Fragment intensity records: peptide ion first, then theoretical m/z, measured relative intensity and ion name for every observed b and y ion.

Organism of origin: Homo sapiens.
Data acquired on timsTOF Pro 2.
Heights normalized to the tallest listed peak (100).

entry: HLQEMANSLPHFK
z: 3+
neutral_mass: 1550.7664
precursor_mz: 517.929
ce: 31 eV
n;mz;int;annotation
1;320.150;80;b5 2+
2;379.209;100;b3
3;431.240;55;y3
4;508.251;90;b4
5;528.293;69;y4
6;639.292;66;b5
7;641.377;31;y5
8;710.329;66;b6
9;728.409;62;y6
10;824.372;83;b7
11;842.452;19;y7
12;911.404;60;b8
13;913.489;26;y8

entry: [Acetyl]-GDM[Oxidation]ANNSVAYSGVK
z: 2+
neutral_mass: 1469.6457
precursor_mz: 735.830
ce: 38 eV
n;mz;int;annotation
1;362.102;70;b3
2;390.235;47;y4
3;433.139;62;b4
4;553.298;36;y5
5;624.335;56;y6
6;661.225;20;b6
7;723.404;47;y7
8;748.257;80;b7
9;810.436;37;y8
10;918.362;100;b9
11;924.479;52;y9
12;1038.521;55;y10
13;1109.559;55;y11

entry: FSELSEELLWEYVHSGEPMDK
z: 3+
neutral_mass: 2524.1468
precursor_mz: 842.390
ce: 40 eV
n;mz;int;annotation
1;364.150;63;b3
2;450.698;66;y8 2+
3;477.234;48;b4
4;490.233;34;y4
5;564.266;55;b5
6;619.276;64;y5
7;646.285;100;y11 2+
8;676.297;73;y6
9;693.309;27;b6
10;739.324;32;y12 2+
11;763.329;66;y7
12;795.867;62;y13 2+
13;852.409;44;y14 2+
14;881.920;40;b14 2+
15;900.388;57;y8
16;916.930;84;y15 2+
17;935.436;47;b8
18;981.451;70;y16 2+
19;999.456;20;y9
20;1024.967;77;y17 2+
21;1048.520;8;b9
22;1081.509;31;y18 2+
23;1146.031;57;y19 2+
24;1162.520;23;y10
25;1189.547;94;y20 2+
26;1190.028;93;b20 2+
27;1234.599;22;b10
28;1291.562;30;y11
29;1477.642;20;y12
30;1590.726;28;y13

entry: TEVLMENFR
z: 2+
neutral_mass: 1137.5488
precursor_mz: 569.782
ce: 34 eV
n;mz;int;annotation
1;231.098;69;b2
2;330.166;35;b3
3;436.230;76;y3
4;565.273;85;y4
5;696.313;100;y5
6;809.397;72;y6
7;908.466;65;y7
8;1037.508;18;y8

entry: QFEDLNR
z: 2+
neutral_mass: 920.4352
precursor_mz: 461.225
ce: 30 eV
n;mz;int;annotation
1;289.162;20;y2
2;402.246;42;y3
3;405.177;9;b3
4;517.273;26;y4
5;646.315;100;y5
6;793.384;6;y6